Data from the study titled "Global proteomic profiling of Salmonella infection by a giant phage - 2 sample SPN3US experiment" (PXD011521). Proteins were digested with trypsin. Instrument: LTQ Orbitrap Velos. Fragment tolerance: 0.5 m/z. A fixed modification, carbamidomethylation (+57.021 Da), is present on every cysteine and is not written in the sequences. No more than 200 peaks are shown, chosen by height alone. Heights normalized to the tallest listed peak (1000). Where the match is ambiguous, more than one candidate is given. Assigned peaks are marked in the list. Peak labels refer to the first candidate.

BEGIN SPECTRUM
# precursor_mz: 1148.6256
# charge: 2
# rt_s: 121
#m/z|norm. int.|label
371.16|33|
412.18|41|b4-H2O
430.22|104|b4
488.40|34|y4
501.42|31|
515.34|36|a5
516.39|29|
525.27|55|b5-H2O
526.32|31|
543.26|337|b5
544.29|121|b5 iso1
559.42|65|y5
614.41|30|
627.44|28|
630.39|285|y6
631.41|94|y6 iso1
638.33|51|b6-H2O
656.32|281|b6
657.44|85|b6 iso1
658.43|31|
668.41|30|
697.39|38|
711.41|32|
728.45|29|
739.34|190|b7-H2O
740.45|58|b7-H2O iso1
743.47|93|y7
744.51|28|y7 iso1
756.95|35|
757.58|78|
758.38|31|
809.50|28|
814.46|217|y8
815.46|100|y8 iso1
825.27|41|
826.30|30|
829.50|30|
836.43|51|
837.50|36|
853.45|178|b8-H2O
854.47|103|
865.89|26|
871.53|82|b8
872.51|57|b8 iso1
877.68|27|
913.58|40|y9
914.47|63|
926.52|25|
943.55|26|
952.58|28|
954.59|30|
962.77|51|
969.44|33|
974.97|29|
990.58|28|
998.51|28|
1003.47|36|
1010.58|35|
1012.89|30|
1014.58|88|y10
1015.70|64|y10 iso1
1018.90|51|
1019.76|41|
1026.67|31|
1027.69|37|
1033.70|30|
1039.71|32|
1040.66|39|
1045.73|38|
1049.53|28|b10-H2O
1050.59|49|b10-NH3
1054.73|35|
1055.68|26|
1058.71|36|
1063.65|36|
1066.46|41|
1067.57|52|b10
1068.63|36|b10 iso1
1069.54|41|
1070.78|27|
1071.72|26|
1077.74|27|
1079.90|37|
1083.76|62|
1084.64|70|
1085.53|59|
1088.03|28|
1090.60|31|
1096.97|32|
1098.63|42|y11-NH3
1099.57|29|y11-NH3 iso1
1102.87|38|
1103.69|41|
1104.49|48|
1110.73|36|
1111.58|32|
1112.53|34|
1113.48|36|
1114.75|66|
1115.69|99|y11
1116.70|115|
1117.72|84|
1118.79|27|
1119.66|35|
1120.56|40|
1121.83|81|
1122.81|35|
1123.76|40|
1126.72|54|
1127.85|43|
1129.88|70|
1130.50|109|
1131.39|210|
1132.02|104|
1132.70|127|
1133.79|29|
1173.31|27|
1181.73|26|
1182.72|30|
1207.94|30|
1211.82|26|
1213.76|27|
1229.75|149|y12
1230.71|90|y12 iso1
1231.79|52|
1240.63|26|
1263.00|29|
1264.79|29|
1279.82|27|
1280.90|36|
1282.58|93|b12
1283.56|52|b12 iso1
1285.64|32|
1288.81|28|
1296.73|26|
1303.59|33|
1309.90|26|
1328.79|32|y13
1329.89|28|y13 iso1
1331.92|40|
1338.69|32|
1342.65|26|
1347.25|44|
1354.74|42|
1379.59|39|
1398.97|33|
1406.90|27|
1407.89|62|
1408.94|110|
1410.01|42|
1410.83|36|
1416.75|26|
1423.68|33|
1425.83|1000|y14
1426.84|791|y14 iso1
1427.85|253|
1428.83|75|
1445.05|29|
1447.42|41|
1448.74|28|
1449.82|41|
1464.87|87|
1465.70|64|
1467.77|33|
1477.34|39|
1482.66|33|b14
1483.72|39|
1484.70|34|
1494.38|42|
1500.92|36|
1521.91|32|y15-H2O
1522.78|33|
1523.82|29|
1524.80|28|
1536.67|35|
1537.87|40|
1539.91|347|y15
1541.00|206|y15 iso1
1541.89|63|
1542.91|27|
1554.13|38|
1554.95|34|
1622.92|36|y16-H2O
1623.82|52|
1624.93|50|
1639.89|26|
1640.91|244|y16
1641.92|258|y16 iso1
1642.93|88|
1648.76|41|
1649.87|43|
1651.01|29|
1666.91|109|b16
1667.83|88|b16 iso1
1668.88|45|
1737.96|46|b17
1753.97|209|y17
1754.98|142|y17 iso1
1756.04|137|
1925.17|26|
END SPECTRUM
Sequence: (fo)-ACIGIITNPVNTTVAIAAEVLK (confidence 0.75); else something else (confidence 0.25)
Measured neutral mass: 2295.237 Da